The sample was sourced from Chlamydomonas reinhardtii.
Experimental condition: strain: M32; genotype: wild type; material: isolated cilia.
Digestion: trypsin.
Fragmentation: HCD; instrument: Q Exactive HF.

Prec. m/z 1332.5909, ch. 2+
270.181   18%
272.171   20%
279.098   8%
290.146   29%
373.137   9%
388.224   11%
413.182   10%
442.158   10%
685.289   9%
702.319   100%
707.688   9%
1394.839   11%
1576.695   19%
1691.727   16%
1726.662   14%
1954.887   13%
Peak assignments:
290.146: y2 +DR
702.319: y5 +PWE
1576.695: y12
1691.727: y13 +D
270.181: b3 +GLV
685.289: y5-NH3
279.098: int YD
373.137: int DEQ
413.182: int PWE
442.158: int YDY
Best match: GLVYDYYVDEQNC(cam)IMVPWEDR
Conf.: 90%
Other contenders: -
Modified residues: carbamidomethylation on C13
Cleavages seen: 5 of 20
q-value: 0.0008
Observed mass: 2663.167 Da
Residues the ladder does not order: G1-V3, Y4-V8, E10-V16, P17-E19, D20-R21